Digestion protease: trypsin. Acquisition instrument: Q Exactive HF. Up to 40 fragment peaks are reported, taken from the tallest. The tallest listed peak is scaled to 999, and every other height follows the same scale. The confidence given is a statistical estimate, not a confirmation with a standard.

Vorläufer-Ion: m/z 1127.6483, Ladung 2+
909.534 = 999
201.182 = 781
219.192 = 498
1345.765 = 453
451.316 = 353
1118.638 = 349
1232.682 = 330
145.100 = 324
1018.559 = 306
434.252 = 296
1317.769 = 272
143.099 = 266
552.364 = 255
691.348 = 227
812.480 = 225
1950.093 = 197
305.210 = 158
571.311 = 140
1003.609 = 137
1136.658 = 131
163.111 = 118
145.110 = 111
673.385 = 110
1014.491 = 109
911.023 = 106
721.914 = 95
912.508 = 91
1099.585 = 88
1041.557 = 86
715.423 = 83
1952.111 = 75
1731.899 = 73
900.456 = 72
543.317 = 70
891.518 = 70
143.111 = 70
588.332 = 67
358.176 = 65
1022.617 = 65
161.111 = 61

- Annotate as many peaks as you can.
  451.316 = y1+ +K(itraq8) | 552.364 = y2+ +T | 715.423 = y3+ +Y | 812.480 = y4+ +P | 909.534 = y5+ +P | 1022.617 = y6+ +L | 1136.658 = y7+ +N | 911.023 = y10++ +HK(itraq8)D | 434.252 = b1+ +(itraq8)-E | 571.311 = b2+ +H | 1003.609 = b3+ +K(itraq8) | 1118.638 = b4+ +D | 1232.682 = b5+ +N | 1345.765 = b6+ +L | 673.385 = b6++ | 721.914 = b7++ +P | 891.518 = y5-H2O+ | 543.317 = a2+ | 1317.769 = a6+ | 358.176 = PPY internal | 305.210 = cleaved tag

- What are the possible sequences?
  (itraq8)-EHK(itraq8)DNLPPYTK(itraq8), firm

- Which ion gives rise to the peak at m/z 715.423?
  What appears at m/z 715.423 is y3+, namely the last 3 residues (YTK), charge 1+.